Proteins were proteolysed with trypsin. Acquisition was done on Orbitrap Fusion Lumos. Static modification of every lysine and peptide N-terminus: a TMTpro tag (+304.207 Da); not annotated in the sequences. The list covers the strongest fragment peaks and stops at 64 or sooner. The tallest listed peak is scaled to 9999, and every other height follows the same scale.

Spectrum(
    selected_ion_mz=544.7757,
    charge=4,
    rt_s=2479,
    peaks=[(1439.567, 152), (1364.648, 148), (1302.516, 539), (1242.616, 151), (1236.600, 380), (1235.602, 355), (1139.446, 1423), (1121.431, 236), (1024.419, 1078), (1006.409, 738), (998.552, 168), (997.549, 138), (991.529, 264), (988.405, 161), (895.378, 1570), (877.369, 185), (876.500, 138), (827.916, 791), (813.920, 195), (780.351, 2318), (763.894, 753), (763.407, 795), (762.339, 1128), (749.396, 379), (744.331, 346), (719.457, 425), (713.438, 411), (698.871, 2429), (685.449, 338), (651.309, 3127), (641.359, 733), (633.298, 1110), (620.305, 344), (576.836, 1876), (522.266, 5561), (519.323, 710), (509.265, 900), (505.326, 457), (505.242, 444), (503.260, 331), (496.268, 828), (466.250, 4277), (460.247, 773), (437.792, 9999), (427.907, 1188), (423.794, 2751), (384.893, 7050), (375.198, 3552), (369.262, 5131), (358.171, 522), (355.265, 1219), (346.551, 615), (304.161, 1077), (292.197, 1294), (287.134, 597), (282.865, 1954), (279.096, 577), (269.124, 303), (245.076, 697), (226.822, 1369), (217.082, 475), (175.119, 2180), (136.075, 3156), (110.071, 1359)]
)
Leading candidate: KHYDEDEEFAER
Probability correct: 99%
Alternative assignments: none
PTMs: only the fixed ones
Molecular formula: C83[13C]14H144N20[15N]4O32
Error: +0.3 ppm
Explained intensity: 82%
Bonds covered: 11 of 11
Order not fixed by the main ion series: none
What each peak is: imm H 110.07, imm Y 136.08, y1 175.12, internal-DE-CO 217.08, internal-DE 245.08, internal-YD 279.10, y2-NH3 287.13, b2(3+) 292.20, y2 304.16, b3(3+) 346.55, y3-NH3 358.17, b1(2+) 369.26, y3 375.20, b4(3+) 384.89, b5(3+) 427.91, b2(2+) 437.79, b6(3+) 466.25, y4-NH3 505.24, b7(3+) 509.27, b3(2+) 519.32, y4 522.27, b4(2+) 576.84, y5-H2O 633.30, b5(2+) 641.36, y5 651.31, b6(2+) 698.87, y6-H2O 762.34, y6 780.35, b8(2+) 827.92, y7-H2O 877.37, y7 895.38, y8-H2O 1006.41, y8 1024.42, y9-H2O 1121.43, y9 1139.45, y10 1302.52, y11 1439.57